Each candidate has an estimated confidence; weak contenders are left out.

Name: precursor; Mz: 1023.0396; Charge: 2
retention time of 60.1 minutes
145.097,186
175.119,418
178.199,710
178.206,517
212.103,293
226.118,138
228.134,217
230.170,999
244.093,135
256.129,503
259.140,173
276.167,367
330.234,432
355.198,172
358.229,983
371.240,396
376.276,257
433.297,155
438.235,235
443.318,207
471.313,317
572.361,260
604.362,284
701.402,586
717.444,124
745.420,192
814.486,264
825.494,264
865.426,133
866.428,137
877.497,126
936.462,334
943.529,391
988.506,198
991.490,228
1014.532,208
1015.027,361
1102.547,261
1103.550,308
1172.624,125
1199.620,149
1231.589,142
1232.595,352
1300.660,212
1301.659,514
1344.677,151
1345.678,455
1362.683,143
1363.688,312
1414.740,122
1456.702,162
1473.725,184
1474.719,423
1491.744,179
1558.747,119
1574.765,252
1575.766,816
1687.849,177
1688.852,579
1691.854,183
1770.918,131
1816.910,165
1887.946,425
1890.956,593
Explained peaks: y1 (175.119); cleaved tag (230.170); int. GGE (244.093); y2-NH3 (259.140); y2 (276.167); a1 (330.234); b1 (358.229); a2 (443.318); b2 (471.313); b3 (572.361); b4 (701.402); y6 (745.420); b5 (814.486); b6 (943.529); y9 (988.506); precursor-NH3++ (1014.532); precursor-NH3++ isotope (1015.027); y10 (1102.547); y10 isotope (1103.550); y11 (1231.589); b10 (1300.660); y12 (1344.677); y13-NH3 (1456.702); y13 (1473.725); y14 (1574.765); y15 (1687.849)
Ranking:
* [TMT6plex]-QITELENGGEILNETR (confidence 99%)
Calculated monoisotopic mass: 2044.0640 Da | Explained intensity: 43% | Cleavages seen: 10 of 15 | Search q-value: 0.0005 | Taxon: Mus musculus

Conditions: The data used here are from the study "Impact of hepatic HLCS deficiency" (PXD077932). Sample organism: Mus musculus. The sample: run type: fraction series; material: liver; genotype: Hlcs floxed; time: 24 h fasted; tmt mix: eGFP-injected control and iCre-injected Hlcs liver knockout; fraction: 22. The proteins were cleaved with trypsin. The mass spectrometer used was Orbitrap Fusion Lumos, with HCD as the fragmentation method.